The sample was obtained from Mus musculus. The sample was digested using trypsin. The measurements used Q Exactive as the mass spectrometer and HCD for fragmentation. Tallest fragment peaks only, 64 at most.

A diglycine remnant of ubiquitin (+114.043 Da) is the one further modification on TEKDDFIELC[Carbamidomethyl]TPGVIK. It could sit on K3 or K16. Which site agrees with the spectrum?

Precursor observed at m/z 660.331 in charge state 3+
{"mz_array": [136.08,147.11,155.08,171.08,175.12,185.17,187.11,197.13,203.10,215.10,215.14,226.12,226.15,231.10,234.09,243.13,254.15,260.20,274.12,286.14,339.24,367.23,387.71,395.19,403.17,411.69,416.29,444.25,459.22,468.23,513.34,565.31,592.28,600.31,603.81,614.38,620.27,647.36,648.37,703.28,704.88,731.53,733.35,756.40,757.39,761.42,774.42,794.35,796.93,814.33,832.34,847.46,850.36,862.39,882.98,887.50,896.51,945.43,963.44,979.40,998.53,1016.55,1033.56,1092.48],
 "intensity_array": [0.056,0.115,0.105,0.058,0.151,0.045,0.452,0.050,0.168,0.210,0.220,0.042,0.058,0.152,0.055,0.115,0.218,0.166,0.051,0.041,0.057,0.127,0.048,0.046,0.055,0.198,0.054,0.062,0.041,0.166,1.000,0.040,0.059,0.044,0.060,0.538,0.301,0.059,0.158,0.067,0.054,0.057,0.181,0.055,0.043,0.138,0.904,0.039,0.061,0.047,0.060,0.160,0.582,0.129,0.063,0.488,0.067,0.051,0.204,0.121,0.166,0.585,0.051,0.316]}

On the basis of y5 at 513.34, y7 at 774.42 and y9 at 1016.55, the site that fits is K3, not K16. Position of the modification: K3. Written out: TEK[GG]DDFIELC[Carbamidomethyl]TPGVIK.

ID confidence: very strong, 99%
Interpreted peaks: 147.11 = y1, 155.08 = int. PG, 203.10 = a2, 215.14 = int. IE-CO, 231.10 = b2, 243.13 = int. IE, 254.15 = int. PGV, 260.20 = y2, 274.12 = int. LC[Carbamidomethyl], 367.23 = int. PGVI, 387.71 = y7^2, 416.29 = y4, 444.25 = y8^2, 513.34 = y5, 614.38 = y6, 620.27 = int. K[GG]DDF, 703.28 = b5, 756.40 = y7-H2O, 757.39 = y7-NH3, 774.42 = y7, 832.34 = b6-H2O, 850.36 = b6, 887.50 = y8, 945.43 = b7-H2O, 963.44 = b7, 998.53 = y9-H2O, 1016.55 = y9, 1092.48 = b8